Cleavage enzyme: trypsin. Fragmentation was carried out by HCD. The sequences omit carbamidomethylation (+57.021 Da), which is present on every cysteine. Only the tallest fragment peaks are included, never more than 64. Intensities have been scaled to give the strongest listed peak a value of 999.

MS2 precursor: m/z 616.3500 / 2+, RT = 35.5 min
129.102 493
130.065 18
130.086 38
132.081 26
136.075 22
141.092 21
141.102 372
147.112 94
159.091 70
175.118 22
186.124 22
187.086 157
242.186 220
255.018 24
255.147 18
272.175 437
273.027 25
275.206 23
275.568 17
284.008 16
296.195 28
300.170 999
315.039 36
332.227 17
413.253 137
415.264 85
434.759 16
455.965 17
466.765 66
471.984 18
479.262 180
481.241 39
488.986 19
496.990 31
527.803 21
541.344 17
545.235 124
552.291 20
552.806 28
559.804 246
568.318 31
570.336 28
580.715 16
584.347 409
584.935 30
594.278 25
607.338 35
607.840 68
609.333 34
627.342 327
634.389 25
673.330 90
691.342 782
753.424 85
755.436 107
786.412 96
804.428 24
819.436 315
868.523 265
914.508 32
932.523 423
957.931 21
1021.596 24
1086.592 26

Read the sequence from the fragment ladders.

Converting the precursor at m/z 616.3500 (2+) to neutral mass gives 1230.685 Da.

y series read C-terminus first; origin at water plus a proton (19.018):
y1 147.112: +128.094 = K
y2 275.206: +128.094 = K
y3 332.227: +57.021 = G
y4 479.262: +147.035 = M(+15.99)
y6 691.342: +212.080 = a gap that could be D + P
y7 819.436: +128.094 = K
y8 932.523: +113.087 = L/I
Subtract the last y ion from the whole peptide (MH+): 299.17 = a gap that could be L/I + W

b ladder as read from the N-terminus, with a proton (1.007) as the base:
b2 300.170: +299.163 = a gap that could be L/I + W
b3 413.253: +113.083 = L/I
b4 541.344: +128.091 = K
b6 753.424: +212.080 = a gap that could be D + P

That gives <299.163>LK<212.080>M(+15.99)GKK; these steps do not settle the rest. L is written for L/I.

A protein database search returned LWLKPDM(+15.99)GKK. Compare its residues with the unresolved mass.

- LW: calculated 299.163, observed 299.163
- PD: calculated 212.080, observed 212.080
Its calculated mass is 1230.679 Da, and the precursor gives 1230.685.

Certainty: 0.90
Fragment ions:
129.102	y1-H2O
130.086	y1-NH3
147.112	y1
159.091	immonium W
186.124	int(GK)
242.186	int(LK)
272.175	a2
275.206	y2
300.170	b2
332.227	y3
413.253	b3
415.264	y4-CH4SO
466.765	y8^2
479.262	y4
527.803	y9-CH4SO^2
541.344	b4
545.235	int(PDM(+15.99)GK)
559.804	y9^2
584.347	parent-CH4SO^2
607.338	parent-H2O^2
607.840	parent-NH3^2
627.342	y6-CH4SO
673.330	y6-H2O
691.342	y6
753.424	b6
755.436	y7-CH4SO
819.436	y7
868.523	y8-CH4SO
914.508	y8-H2O
932.523	y8